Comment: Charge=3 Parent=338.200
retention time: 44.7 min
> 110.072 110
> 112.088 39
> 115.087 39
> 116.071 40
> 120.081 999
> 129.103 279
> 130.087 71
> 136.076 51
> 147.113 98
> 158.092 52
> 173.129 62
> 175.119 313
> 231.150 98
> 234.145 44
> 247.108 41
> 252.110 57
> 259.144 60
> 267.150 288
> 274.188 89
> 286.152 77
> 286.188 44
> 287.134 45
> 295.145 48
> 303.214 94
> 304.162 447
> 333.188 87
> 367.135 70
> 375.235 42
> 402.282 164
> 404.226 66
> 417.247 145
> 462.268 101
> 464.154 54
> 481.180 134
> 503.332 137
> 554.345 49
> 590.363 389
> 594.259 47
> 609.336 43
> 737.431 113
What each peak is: y1 +K 147.113, y2 +R 303.214, y3 +V 402.282, y4 +T 503.332, y5 +S 590.363, y6 +F 737.431, y1-H2O 129.103, y1-NH3 130.087, y2-NH3 286.188, b2-NH3 259.144, int(FF-CO) 267.150, int(FF) 295.145, imm(R-NH3) 112.088, imm(F) 120.081
Candidate sequences:
- KFFSTVRK (90%)
Calculated monoisotopic mass: 1011.5866 Da
Backbone bonds with an ion: 6 of 7
Protein's organism: Homo sapiens
Precursor neutral mass: 1011.578 Da

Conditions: Sample organism: Homo sapiens. Recorded for this sample: strain: HEK293T; material: cells; method: Q Exactive, data-dependent MS/MS. The proteins had been digested by trypsin. The fragments were produced by HCD.